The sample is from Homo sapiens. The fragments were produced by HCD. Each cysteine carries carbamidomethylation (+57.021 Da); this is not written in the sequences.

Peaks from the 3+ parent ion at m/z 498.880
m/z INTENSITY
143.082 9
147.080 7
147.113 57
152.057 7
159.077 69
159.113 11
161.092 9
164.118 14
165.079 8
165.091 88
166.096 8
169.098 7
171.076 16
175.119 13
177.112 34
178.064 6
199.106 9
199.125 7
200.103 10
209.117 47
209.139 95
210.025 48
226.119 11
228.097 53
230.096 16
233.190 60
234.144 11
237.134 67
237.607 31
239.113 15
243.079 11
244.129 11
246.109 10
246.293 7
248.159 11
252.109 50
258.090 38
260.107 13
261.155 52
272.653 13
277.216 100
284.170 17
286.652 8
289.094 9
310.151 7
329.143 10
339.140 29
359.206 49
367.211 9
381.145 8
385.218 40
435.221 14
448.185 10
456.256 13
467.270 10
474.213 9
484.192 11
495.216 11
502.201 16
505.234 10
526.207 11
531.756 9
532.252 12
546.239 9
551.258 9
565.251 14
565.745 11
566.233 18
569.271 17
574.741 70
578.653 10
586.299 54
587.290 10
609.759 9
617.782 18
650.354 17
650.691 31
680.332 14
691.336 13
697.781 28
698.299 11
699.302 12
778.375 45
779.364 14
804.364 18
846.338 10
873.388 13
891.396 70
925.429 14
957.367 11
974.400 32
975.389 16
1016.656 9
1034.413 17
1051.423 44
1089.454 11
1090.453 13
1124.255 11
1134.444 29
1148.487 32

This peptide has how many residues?
14 residues in total.

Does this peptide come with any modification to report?
None.

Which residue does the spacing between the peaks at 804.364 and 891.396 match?
A residue mass of 87.032, that of serine (S), matches the observed gap of 87.032.

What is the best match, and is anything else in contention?
* TGSTPCSSMSNHTK (prob. 99%)

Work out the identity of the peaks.
y1 at 147.113, y2 at 248.159, y3 at 385.218, y5 at 586.299, y7 at 804.364, y8 at 891.396, y9 at 1051.423, y10 at 1148.487, y10^2 at 574.741, b2 at 159.077, b3 at 246.109, y3-18 at 367.211, y5-17 at 569.271, y8-18 at 873.388, y9-17 at 1034.413, y10-18^2 at 565.745, y10-17^2 at 566.233, b3-18 at 228.097, b4-18 at 329.143, int(SNH) at 339.140

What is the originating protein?
Serine/threonine-protein kinase 38 (STK38, Q15208), residues 4 to 17.

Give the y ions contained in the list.
y1, y2, y3, y5, y7, y8, y9 and y10.